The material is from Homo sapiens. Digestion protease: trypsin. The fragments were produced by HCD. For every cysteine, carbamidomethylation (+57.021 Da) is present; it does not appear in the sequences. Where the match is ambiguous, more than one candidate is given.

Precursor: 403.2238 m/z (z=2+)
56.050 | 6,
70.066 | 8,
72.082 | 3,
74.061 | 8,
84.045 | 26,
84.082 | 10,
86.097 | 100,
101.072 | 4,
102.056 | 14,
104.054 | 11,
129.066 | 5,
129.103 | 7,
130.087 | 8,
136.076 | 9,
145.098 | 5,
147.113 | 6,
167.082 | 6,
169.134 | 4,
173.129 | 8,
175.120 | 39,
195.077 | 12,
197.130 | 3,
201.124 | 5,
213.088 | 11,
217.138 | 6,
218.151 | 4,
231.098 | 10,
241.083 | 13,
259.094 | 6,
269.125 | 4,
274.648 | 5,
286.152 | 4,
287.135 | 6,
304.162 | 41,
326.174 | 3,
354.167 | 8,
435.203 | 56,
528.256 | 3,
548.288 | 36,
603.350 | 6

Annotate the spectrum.
175.120 y1+ +R; 304.162 y2+ +E; 603.350 y5+ +SVL; 286.152 y2-H2O+; 287.135 y2-NH3+; 74.061 a1+; 72.082 imm V; 84.045 imm E-H2O; 86.097 imm L/I; 102.056 imm E

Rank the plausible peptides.
TTSVLER
Reliability: 0.85

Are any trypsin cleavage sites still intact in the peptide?
No missed sites.